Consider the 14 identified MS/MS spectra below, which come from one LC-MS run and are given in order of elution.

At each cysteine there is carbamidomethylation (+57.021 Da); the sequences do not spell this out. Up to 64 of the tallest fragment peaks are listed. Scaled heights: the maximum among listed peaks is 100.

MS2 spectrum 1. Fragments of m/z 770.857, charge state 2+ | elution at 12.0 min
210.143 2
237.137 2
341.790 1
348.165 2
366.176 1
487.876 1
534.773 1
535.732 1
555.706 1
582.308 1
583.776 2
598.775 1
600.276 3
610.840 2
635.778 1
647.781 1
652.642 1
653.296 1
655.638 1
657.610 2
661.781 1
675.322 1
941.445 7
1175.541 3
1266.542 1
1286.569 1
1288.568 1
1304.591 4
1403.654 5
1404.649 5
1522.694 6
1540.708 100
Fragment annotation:
* 941.45 = y8
* 1175.54 = y10
* 1304.59 = y11
* 1403.65 = y12
* 237.14 = b2
* 366.18 = b3
* 600.28 = b5
* 1286.57 = y11-H2O
* 348.17 = b3-H2O
* 1540.71 = precursor
* 1404.65 = y12 iso1
Top candidate: HVESFGDQEHVTR
Estimated probability: 90%
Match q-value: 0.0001
From protein: LDL receptor related protein associated protein 1 (LRPAP1, A0A3Q1MD85)

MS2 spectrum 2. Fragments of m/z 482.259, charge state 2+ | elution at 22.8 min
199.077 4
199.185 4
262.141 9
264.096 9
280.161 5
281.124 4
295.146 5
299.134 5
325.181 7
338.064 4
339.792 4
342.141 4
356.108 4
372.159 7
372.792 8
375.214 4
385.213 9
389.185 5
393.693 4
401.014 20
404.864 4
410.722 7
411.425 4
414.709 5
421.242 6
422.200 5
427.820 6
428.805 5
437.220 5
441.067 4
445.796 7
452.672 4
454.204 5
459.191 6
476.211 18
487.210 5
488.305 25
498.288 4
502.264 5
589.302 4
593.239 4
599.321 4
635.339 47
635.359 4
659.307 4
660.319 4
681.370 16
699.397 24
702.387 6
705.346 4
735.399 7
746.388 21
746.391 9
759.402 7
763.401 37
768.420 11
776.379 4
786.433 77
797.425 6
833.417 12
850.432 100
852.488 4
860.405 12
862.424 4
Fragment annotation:
* 262.14 = y2
* 488.31 = y4
* 635.34 = y5
* 763.40 = y6
* 850.43 = y7
* 476.21 = b4
* 589.30 = b5
* 702.39 = b6
* 699.40 = y6-CH4SO
* 746.39 = y6-NH3
* 786.43 = y7-CH4SO
* 833.42 = y7-NH3
* 459.19 = b4-NH3
* 389.19 = int QM[Oxidation]I
Top candidate: LSQM[Oxidation]ILDK
Estimated probability: 99%
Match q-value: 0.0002
From protein: 26S proteasome non-ATPase regulatory subunit 11 (PSMD11, Q2KI42)

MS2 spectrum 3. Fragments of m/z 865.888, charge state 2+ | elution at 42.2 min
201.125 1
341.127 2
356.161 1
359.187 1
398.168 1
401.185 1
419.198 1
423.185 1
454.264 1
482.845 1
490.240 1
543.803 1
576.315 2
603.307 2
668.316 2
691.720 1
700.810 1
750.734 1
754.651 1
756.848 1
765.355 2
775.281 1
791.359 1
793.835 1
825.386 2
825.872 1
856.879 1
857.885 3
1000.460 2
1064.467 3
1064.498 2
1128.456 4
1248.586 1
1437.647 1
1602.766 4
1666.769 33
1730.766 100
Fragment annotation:
* 423.19 = y3
* 765.36 = y6
* 1128.46 = y9
* 756.85 = y13 2+
* 419.20 = b4
* 490.24 = b5
* 603.31 = b6
* 1437.65 = b13
* 1064.47 = y9-CH4SO
* 1248.59 = y11-CH4SO
* 791.36 = y14-H2O 2+
* 401.19 = b4-H2O
* 856.88 = precursor-H2O 2+
* 1730.77 = precursor
Top candidate: MSLSALSEM[Oxidation]ARDEM[Oxidation]K
Estimated probability: 90%
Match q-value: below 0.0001
From protein: NACHT, LRR and PYD domains-containing protein 5 (NLRP5, Q647I9)

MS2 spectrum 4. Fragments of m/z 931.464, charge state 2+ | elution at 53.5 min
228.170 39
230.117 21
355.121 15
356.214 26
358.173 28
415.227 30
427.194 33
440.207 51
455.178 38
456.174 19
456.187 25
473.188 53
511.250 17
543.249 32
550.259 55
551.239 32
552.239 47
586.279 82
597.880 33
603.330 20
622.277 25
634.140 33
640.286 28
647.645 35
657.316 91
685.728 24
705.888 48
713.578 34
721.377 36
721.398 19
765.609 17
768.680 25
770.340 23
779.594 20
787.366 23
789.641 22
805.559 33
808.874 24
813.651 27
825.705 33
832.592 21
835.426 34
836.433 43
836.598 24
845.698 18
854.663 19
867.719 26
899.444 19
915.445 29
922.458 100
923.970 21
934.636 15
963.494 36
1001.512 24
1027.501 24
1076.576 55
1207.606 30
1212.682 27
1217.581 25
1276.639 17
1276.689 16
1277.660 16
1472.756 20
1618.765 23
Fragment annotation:
* 721.40 = y6
* 835.43 = y7
* 963.49 = y8
* 1076.58 = y9
* 1276.64 = y11
* 586.28 = b5
* 657.32 = b6
* 899.44 = b8
* 1027.50 = b9
* 228.17 = y2-H2O
* 1472.76 = y13-H2O
* 355.12 = b3-NH3
* 456.17 = b4-NH3
* 640.29 = b6-NH3
* 922.46 = precursor-H2O 2+
Top candidate: QDQTLAELQNNM[Oxidation]TLVK
Estimated probability: 90%
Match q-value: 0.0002
From protein: Kinesin-like protein KIF20A (KIF20A, Q29RT6)

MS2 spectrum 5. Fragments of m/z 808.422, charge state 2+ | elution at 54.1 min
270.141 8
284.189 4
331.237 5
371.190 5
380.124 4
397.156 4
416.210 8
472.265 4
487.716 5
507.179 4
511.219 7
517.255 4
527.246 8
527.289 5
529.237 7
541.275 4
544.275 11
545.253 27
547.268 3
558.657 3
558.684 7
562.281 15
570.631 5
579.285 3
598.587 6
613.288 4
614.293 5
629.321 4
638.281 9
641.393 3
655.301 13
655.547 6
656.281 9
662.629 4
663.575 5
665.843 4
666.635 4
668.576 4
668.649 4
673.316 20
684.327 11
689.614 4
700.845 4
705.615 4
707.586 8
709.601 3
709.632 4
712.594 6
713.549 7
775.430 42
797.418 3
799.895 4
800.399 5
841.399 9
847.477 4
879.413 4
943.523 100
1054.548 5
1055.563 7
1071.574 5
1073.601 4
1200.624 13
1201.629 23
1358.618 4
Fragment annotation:
* 331.24 = y3
* 775.43 = y7
* 943.52 = y9
* 472.27 = y9 2+
* 1071.57 = y10
* 1200.62 = y11
* 416.21 = b4
* 545.25 = b5
* 673.32 = b6
* 841.40 = b8
* 1054.55 = y10-NH3
* 527.29 = y10-H2O 2+
* 270.14 = b3-H2O
* 527.25 = b5-H2O
* 655.30 = b6-H2O
* 656.28 = b6-NH3
* 799.90 = precursor-NH3 2+
* 371.19 = int LQE
* 800.40 = precursor-NH3 2+ iso1
Top candidate: SSLQEQPAPAEFALK
Estimated probability: 90%
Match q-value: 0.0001
From protein: Ubiquinone biosynthesis O-methyltransferase, mitochondrial (COQ3, Q3T131)

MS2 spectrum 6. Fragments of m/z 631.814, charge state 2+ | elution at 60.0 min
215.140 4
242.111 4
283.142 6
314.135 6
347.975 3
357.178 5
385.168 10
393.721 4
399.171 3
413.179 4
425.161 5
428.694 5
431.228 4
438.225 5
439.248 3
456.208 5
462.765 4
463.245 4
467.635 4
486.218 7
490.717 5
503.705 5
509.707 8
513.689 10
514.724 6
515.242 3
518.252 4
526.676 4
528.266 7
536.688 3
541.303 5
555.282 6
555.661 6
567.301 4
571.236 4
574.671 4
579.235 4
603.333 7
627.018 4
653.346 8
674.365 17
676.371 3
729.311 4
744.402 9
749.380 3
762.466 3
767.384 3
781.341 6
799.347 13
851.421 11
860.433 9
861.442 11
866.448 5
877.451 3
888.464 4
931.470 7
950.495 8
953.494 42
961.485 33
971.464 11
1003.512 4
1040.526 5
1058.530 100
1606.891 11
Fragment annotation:
* 603.33 = y5
* 674.37 = y6
* 860.43 = y8
* 961.49 = y9
* 1058.53 = y10
* 1040.53 = y10-H2O
* 314.14 = int PTD
* 385.17 = int PTDA
* 456.21 = int PTDAA
Top candidate: GFPTDAALDDIK
Estimated probability: 90%
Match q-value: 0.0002
From protein: Lupus La protein homolog (SSB, P10881)

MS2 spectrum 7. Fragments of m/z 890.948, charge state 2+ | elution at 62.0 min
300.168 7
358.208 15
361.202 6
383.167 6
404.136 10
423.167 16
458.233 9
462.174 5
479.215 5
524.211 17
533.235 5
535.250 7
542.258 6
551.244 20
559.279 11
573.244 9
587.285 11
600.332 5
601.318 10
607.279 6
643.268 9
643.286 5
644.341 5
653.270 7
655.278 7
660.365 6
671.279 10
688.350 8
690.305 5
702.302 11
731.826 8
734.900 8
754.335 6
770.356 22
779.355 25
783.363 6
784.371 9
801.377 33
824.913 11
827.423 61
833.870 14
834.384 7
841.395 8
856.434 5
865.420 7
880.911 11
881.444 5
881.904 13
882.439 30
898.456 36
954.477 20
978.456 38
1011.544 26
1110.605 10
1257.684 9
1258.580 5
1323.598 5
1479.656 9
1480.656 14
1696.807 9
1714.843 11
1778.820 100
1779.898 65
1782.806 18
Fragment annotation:
* 358.21 = y3
* 827.42 = y8
* 898.46 = y9
* 1011.54 = y10
* 1110.61 = y11
* 1257.68 = y12
* 423.17 = b3
* 524.21 = b4
* 671.28 = b5
* 770.36 = b6
* 954.48 = b8
* 881.44 = y9-NH3
* 734.90 = y14-H2O 2+
* 653.27 = b5-H2O
* 865.42 = b7-H2O
* 643.29 = a5
* 882.44 = precursor-NH3 2+
Top candidate: FM[Oxidation]QTFVLAPEGSVPNK
Estimated probability: 90%
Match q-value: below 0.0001
From protein: Ras GTPase-activating protein-binding protein 2 (G3BP2, F6R199)
Probable co-eluting peptide: LWGTEDVAQDIQEM[Oxidation]K (2+), giving b2 300.17, y4 551.24, b5 587.29, b6 702.30, y6 779.36, b7 801.38, y8 978.46, y13 1479.66

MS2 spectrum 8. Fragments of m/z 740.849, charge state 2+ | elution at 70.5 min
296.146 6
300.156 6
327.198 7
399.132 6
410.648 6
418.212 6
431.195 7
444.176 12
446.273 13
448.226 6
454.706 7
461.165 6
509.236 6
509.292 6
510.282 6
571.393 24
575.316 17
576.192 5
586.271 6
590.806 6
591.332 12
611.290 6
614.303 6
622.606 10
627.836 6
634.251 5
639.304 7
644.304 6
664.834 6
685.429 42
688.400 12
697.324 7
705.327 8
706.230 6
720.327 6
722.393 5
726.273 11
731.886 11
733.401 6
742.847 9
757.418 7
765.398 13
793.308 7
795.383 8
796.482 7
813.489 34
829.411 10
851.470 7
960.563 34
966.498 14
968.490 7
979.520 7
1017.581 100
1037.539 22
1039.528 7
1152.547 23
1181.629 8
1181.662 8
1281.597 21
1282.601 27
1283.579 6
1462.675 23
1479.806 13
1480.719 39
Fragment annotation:
* 446.27 = y3
* 575.32 = y4
* 688.40 = y5
* 851.47 = y6
* 966.50 = y7
* 1037.54 = y8
* 1152.55 = y9
* 1281.60 = y10
* 705.33 = y11 2+
* 444.18 = b4
* 793.31 = b7
* 1282.60 = y10 iso1
Top candidate: AQEDADYIEWLK
Estimated probability: 99%
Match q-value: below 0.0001
From protein: Protein KRI1 homolog (KRI1, Q0V8M0)
Probable co-eluting peptide: LGEYGFQNALIVR (2+), giving b3 300.16, y5 571.39, y6 685.43, y7 813.49, y8 960.56, y9 1017.58

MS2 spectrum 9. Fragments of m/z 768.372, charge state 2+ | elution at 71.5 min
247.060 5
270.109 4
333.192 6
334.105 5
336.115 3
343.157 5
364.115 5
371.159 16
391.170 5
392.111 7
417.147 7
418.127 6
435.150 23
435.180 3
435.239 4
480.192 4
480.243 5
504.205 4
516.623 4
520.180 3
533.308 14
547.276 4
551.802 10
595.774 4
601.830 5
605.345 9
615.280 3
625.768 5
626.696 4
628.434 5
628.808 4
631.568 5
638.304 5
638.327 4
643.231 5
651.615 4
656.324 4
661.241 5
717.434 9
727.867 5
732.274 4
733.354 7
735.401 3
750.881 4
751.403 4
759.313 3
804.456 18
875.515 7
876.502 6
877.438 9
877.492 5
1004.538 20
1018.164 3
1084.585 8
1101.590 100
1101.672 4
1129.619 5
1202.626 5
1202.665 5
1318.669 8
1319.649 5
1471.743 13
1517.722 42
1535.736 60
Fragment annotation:
* 333.19 = y2
* 533.31 = y4
* 717.43 = y6
* 804.46 = y7
* 875.52 = y8
* 1004.54 = y9
* 1101.59 = y10
* 1202.63 = y11
* 601.83 = y11 2+
* 334.11 = b3
* 435.15 = b4
* 661.24 = b6
* 732.27 = b7
* 1084.59 = y10-NH3
* 270.11 = b3-CH4SO
* 417.15 = b4-H2O
* 643.23 = b6-H2O
* 1535.74 = precursor
* 364.12 = int M[Oxidation]DT
Top candidate: AM[Oxidation]DTPEASIASLWK
Estimated probability: 99%
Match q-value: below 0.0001

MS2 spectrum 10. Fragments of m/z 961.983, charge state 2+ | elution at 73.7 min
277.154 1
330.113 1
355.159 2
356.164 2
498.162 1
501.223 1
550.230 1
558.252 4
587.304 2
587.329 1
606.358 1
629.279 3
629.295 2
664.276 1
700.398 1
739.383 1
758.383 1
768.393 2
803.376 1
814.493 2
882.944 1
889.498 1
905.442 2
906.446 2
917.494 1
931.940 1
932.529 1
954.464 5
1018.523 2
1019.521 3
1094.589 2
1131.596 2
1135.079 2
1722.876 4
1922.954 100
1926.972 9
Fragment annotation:
* 550.23 = y4
* 1722.88 = y15
* 501.22 = b5
* 558.25 = b6
* 768.39 = b8
* 905.44 = b9
* 1018.52 = b10
* 1131.60 = b11
* 355.16 = b4-H2O
* 758.38 = b14-H2O 2+
* 1922.95 = precursor
* 906.45 = b9 iso1
Top candidate: [Acetyl]-GTTAQGPIHLLELCDQK
Estimated probability: 90%
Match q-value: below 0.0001

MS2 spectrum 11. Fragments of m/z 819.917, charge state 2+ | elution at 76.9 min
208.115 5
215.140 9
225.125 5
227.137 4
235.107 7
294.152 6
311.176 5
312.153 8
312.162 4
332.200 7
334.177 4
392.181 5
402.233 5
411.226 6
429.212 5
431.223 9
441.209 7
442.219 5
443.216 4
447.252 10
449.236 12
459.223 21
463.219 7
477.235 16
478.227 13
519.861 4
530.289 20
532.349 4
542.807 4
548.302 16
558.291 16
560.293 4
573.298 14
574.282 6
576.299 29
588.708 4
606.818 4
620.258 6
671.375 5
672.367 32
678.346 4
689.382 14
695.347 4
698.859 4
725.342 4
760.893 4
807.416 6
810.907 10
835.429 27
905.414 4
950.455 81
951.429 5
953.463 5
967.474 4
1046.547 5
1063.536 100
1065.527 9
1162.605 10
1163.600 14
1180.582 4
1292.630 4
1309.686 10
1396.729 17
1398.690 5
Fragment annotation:
* 573.30 = y5
* 672.37 = y6
* 835.43 = y7
* 950.46 = y8
* 1063.54 = y9
* 1162.61 = y10
* 1309.69 = y11
* 1396.73 = y12
* 698.86 = y12 2+
* 477.24 = b4
* 576.30 = b5
* 689.38 = b6
* 967.47 = b8
* 1180.58 = b10
* 227.14 = y2-NH3
* 1292.63 = y11-NH3
* 225.13 = b2-H2O
* 312.15 = b3-H2O
* 459.22 = b4-H2O
* 558.29 = b5-H2O
* 671.38 = b6-H2O
* 215.14 = a2
* 449.24 = a4
* 810.91 = precursor-H2O 2+
* 235.11 = int SF
* 334.18 = int SFV
* 392.18 = int LDY
Top candidate: ELSFVLDYVNQSPK
Estimated probability: 99%
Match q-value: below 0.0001
From protein: WD repeat-containing protein 75 (WDR75, A0A3Q1MDP7)

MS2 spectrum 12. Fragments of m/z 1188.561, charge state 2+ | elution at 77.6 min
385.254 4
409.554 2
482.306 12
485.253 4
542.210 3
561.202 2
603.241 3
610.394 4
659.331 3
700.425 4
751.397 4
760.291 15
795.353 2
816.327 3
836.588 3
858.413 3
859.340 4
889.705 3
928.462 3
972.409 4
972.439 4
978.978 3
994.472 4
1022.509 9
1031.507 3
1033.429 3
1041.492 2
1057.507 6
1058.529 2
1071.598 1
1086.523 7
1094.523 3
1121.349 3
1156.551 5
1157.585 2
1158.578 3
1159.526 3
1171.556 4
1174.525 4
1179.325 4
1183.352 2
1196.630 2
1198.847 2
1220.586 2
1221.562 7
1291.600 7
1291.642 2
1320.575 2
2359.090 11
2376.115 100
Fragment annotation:
* 385.25 = y3
* 482.31 = y4
* 928.46 = y8
* 1057.51 = y9
* 1220.59 = y10
* 1291.60 = y11
* 760.29 = b7
* 859.34 = b8
* 972.44 = b9
* 1156.55 = b11
* 795.35 = b8-CH4SO
* 2376.12 = precursor
Top candidate: AM[Oxidation]DPEAEVLLAYEM[Oxidation]NGQPLPR
Estimated probability: 90%
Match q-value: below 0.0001
From protein: Sulfite oxidase, mitochondrial (SUOX, Q3MHX0)

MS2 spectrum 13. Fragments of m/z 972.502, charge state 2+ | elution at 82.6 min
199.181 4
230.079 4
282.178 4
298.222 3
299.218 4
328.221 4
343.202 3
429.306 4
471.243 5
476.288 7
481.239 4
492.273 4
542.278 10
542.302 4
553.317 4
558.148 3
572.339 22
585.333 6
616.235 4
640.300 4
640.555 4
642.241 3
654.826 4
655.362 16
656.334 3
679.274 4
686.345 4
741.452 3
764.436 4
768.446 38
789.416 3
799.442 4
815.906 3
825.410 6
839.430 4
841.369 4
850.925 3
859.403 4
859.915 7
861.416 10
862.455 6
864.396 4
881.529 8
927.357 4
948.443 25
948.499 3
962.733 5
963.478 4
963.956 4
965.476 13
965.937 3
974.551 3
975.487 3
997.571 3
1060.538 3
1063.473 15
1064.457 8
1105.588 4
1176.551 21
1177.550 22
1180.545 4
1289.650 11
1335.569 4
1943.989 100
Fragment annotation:
* 572.34 = y5
* 861.42 = y7
* 948.44 = y8
* 1063.47 = y9
* 1176.55 = y10
* 1289.65 = y11
* 655.36 = b6
* 768.45 = b7
* 881.53 = b8
* 199.18 = a2
* 1943.99 = precursor
* 471.24 = int LDEL
* 1177.55 = y10 iso1
Top candidate: LLALDELIDSCEPTQVK
Estimated probability: 90%
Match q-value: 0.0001
From protein: F-box/WD repeat-containing protein 7 (FBXW7, F1MNN4)

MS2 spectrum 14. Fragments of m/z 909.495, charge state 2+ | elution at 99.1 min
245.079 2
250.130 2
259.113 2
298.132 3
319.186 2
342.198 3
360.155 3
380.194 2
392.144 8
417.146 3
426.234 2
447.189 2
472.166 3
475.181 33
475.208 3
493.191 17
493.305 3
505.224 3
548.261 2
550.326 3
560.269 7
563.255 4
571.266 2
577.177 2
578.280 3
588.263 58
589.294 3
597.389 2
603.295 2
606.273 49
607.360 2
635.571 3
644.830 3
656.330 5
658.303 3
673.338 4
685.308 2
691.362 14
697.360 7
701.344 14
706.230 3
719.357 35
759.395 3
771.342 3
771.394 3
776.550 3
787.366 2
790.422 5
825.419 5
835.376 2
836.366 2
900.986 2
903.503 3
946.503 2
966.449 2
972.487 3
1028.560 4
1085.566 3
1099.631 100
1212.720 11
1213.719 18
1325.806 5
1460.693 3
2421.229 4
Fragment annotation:
* 691.36 = y7
* 790.42 = y8
* 903.50 = y9
* 1099.63 = y11
* 550.33 = y11 2+
* 1212.72 = y12
* 1325.81 = y13
* 245.08 = b2
* 392.14 = b3
* 493.19 = b4
* 606.27 = b5
* 719.36 = b6
* 1028.56 = b9
* 673.34 = y7-H2O
* 475.18 = b4-H2O
* 588.26 = b5-H2O
* 701.34 = b6-H2O
* 578.28 = a5
* 900.99 = precursor-NH3 2+
Top candidate: DEFTIIPVLVGALSESK
Estimated probability: 99%
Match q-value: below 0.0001
From protein: Protein MEMO1 (MEMO1, Q2HJH7)

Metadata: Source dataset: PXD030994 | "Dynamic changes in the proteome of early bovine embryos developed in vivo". The sample derives from Bos taurus. Proteins were subjected to digestion with trypsin. Recorded on timsTOF Pro.